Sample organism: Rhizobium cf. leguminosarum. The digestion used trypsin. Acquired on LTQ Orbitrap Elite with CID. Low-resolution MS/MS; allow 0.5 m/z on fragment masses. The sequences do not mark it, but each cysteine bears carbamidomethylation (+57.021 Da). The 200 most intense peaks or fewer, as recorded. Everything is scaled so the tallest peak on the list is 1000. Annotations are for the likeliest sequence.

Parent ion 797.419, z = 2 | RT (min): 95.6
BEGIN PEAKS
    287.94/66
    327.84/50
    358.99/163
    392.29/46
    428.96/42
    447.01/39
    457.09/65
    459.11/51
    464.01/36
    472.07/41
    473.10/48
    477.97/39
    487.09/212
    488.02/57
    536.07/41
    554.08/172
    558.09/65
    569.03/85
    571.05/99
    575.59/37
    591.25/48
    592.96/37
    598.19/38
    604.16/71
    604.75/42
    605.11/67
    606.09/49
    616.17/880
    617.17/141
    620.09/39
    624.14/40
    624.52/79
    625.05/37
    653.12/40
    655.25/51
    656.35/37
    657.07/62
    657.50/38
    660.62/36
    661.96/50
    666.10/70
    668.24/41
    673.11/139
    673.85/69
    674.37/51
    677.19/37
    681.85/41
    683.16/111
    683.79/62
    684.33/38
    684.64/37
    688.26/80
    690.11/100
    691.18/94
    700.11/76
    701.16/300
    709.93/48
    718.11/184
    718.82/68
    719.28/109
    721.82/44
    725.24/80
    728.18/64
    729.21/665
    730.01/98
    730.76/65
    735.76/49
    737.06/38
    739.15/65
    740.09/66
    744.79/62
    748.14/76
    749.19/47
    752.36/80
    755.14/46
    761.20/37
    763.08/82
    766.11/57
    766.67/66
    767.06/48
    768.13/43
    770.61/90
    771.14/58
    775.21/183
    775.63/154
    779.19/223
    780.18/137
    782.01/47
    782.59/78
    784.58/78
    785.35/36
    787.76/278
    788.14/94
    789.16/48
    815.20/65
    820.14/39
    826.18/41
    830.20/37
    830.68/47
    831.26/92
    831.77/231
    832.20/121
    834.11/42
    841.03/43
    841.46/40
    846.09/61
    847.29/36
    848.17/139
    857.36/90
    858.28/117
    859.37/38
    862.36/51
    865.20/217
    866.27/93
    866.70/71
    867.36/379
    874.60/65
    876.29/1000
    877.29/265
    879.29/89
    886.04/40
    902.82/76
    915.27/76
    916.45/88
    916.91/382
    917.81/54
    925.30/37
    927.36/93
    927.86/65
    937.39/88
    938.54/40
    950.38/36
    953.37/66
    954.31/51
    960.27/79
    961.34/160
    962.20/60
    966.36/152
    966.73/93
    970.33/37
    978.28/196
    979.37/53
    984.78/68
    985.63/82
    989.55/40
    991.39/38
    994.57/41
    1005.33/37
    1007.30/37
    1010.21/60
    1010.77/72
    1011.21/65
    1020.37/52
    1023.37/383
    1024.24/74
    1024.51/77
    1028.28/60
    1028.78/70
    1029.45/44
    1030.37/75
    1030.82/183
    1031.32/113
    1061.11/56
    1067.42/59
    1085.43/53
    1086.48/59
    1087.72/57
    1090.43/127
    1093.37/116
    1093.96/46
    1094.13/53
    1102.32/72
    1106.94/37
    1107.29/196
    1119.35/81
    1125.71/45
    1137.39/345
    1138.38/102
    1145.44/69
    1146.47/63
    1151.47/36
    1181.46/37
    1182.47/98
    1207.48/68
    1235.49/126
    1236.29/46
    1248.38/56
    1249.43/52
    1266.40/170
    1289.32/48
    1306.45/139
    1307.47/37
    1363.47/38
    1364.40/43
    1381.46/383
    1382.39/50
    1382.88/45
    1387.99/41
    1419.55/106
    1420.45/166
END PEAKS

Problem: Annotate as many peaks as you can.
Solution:
* 287.94 = y2+
* 358.99 = y3+
* 457.09 = b4+
* 487.09 = y4+
* 488.02 = y4+ iso1
* 554.08 = b5-NH3+
* 571.05 = b5+
* 616.17 = y5+
* 617.17 = y5+ iso1
* 690.11 = a6+
* 700.11 = b6-H2O+
* 701.16 = b6-NH3+
* 718.11 = b6+
* 729.21 = y6+
* 730.01 = y6+ iso1
* 788.14 = precursor-H2O++
* 848.17 = b7-NH3+
* 858.28 = y7-H2O+
* 865.20 = b7+
* 866.27 = b7+ iso1
* 876.29 = y7+
* 877.29 = y7+ iso1
* 960.27 = b8-H2O+
* 961.34 = b8-NH3+
* 962.20 = b8-NH3+ iso1
* 978.28 = b8+
* 979.37 = b8+ iso1
* 1005.33 = y8-H2O+
* 1023.37 = y8+
* 1024.24 = y8+ iso1
* 1107.29 = b9+
* 1119.35 = y9-H2O+
* 1137.39 = y9+
* 1138.38 = y9+ iso1
* 1235.49 = b10+
* 1266.40 = y10+
* 1306.45 = b11+
* 1307.47 = b11+ iso1
* 1363.47 = y11-H2O+
* 1364.40 = y11-NH3+
* 1381.46 = y11+
* 1382.39 = y11+ iso1
* 1419.55 = b12+

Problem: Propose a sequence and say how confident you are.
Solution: VLDENFFIEQALR
Match confidence: 0.99

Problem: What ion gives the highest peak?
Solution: m/z 876.29: y7+, the last 7 residues (FIEQALR), charge 1+.

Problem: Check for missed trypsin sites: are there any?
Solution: No site was missed.